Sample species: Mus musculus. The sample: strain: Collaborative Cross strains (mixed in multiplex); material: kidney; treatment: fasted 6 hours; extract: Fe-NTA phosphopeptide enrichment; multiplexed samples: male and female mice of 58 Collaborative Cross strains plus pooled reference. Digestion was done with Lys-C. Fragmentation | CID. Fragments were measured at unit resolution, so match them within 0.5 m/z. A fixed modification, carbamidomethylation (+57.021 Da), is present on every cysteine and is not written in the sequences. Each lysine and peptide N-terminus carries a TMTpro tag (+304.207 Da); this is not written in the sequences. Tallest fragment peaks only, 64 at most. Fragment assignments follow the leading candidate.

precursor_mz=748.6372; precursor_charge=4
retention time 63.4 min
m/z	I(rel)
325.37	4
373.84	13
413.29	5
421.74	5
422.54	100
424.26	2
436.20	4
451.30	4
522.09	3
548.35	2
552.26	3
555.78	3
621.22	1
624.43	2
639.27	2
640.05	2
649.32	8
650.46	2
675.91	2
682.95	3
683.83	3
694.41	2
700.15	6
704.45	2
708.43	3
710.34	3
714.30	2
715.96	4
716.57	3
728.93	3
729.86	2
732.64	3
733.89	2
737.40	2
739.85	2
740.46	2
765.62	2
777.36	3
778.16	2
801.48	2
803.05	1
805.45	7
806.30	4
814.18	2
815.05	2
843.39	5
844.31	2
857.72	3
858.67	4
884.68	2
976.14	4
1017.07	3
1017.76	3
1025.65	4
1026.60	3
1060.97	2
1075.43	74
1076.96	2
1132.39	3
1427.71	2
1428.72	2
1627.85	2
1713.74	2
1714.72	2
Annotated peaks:
451.30 → y1
552.26 → y2
649.32 → y3
325.37 → y3 2+
373.84 → y4 2+
843.39 → y5
422.54 → y5 2+
555.78 → y8 2+
639.27 → y9 2+
682.95 → y10 2+
436.20 → b1
777.36 → b4
1132.39 → b7
1427.71 → b10
1714.72 → b13
1075.43 → b17 2+
733.89 → y12-H3PO4 2+
805.45 → b12-H2O 2+
650.46 → y3 isotope
844.31 → y5 isotope
1428.72 → b10 isotope
Proposed sequence: MPDEPEEPVVTVSS(+79.97)PAVPPPTK
Confidence: 0.98
Mods: phosphorylation on S14 | Monoisotopic mass: 2990.5209 Da | Precursor error: -0.4 ppm | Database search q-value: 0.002 | Species: Mus musculus | Order taken from the database: P2-E4, P5-E7, P8-V10, T11-V12, P15-V17